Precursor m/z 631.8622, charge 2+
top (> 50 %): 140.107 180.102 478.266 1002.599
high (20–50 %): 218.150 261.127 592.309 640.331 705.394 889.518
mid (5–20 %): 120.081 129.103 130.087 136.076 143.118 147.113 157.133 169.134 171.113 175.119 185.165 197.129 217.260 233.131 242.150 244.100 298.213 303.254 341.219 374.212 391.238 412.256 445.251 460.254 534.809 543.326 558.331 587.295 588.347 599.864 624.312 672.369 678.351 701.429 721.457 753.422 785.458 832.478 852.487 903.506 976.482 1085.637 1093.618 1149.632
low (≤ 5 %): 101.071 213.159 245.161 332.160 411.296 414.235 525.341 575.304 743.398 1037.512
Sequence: IM(ox)LK(prop)LNPYAK
Confidence: 0.90
Alternative assignments: none in contention
Mass error: -0.5 ppm
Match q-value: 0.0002
Source protein: Large ribosomal subunit protein uL4 (RPL4, P36578)
Species: Homo sapiens
Observed mass: 1261.710 Da
Assignments: 129.103 = y_1-18; 130.087 = y_1-17; 136.076 = imm(Y); 147.113 = y_1; 197.129 = b_2-64; 218.150 = y_2; 233.131 = a_2; 261.127 = b_2; 332.160 = int(PYA); 374.212 = b_3; 411.296 = int(LK(prop)L); 412.256 = int(K(prop)LN); 445.251 = int(M(ox)LK(prop)); 460.254 = y_4-18; 478.266 = y_4; 525.341 = int(LK(prop)LN); 558.331 = b_4; 592.309 = y_5; 599.864 = p-64^2+; 705.394 = y_6; 721.457 = b_6-64; 785.458 = b_6; 889.518 = y_7; 1002.599 = y_8; 1085.637 = y_9-64; 1149.632 = y_9

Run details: Species: Homo sapiens. Experimental condition: strain: U2OS; material: cells (histone gel bands from total extract). Protein cleavage by trypsin. Instrument used: Q Exactive HF. Fragmentation used: HCD.